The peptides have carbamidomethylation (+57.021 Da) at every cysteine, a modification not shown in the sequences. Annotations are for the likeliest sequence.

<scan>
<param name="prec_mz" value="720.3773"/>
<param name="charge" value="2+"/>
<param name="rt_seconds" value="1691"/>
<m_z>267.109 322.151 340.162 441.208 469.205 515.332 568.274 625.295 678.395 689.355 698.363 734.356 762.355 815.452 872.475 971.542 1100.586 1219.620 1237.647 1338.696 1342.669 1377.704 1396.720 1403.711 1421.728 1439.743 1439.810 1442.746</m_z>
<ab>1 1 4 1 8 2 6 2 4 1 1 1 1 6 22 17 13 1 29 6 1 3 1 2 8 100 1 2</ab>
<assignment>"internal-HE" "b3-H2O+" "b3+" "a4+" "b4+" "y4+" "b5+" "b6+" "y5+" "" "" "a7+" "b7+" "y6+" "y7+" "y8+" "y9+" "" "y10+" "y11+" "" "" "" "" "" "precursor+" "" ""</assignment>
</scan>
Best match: TTHEVGHYLNLR
Estimated confidence: 0.99
Could also be: n/a
Formula: C63H98N20O19
Calculated mass: 1438.7317 Da
Share of listed intensity explained: 91%
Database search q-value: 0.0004
Measured neutral mass: 1438.740 Da

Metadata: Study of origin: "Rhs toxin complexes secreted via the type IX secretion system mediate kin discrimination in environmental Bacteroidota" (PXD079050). Species sampled: Chryseobacterium nematophagum. Sample details: material: culture supernatant (secreted proteins); genotype: wild type; time: overnight culture; extract: TCA precipitation. The protease here was trypsin. Analysis was carried out on timsTOF HT.